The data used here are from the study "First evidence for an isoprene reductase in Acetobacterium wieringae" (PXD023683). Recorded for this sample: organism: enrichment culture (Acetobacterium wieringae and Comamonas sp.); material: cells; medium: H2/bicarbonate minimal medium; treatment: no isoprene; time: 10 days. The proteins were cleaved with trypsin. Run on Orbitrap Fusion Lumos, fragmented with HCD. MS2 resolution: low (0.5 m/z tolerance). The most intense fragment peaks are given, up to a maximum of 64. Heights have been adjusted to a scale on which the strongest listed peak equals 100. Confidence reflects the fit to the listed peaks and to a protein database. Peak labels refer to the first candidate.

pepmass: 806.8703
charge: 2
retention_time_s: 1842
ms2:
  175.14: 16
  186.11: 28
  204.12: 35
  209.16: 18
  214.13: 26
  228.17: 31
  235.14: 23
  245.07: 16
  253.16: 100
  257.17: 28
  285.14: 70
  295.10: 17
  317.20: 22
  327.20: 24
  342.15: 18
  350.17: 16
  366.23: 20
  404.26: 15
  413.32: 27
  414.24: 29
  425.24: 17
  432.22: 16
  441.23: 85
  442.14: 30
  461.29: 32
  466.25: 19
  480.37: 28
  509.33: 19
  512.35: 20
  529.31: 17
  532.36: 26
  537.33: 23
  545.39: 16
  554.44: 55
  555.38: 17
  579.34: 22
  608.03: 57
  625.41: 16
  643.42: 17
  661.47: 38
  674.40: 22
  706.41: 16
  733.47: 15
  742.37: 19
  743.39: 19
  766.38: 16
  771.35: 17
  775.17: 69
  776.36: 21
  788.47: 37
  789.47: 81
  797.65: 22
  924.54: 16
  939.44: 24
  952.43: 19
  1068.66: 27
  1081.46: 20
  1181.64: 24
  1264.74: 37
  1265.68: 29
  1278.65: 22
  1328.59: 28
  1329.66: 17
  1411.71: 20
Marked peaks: y2 (204.12) | y3 (317.20) | y4 (404.26) | y5 (461.29) | y6 (532.36) | y7 (661.47) | y8 (776.36) | y9 (939.44) | y11 (1181.64) | y12 (1328.59) | b2 (285.14) | b3 (432.22) | b4 (545.39) | b5 (674.40) | b7 (952.43) | b8 (1081.46) | y2-H2O (186.11) | b3-H2O (414.24) | a2 (257.17) | y12 13C (1329.66)
Proposed peptide: HFM[Oxidation]IEYDEAGSIGK - confident
PTMs: oxidation on M3
Formula: C71H105N17O24S
Calculated mass: 1611.7239 Da
Precursor error: +1.3 ppm
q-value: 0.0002